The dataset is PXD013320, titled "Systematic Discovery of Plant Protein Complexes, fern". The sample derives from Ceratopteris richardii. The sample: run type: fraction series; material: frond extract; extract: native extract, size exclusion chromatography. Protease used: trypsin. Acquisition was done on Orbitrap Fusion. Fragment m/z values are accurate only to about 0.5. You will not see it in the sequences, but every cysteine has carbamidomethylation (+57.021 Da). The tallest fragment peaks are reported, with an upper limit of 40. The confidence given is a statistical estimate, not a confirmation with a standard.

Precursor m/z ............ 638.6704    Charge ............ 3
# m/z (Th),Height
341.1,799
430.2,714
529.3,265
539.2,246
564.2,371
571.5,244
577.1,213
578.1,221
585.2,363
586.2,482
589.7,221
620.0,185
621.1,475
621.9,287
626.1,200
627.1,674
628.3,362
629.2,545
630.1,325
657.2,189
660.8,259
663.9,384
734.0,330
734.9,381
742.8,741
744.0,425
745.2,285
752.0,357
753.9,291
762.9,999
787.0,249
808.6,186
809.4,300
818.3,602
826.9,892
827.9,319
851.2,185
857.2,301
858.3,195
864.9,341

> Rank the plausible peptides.
FNQGFLNHVLSNLGTPR
Est. probability: 0.99

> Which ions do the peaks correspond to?
y4+: 430.2
b9++: 529.3
b10++: 586.2
y16+++: 589.7
b11-H2O++: 620.0
b11++: 629.2
y6+: 657.2
y12++: 660.8
b13++: 742.8
y14-H2O++: 753.9
y14++: 762.9
y15++: 826.9
y8+: 857.2
y8+ iso1: 858.3

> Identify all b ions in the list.
b9, b10, b11 and b13.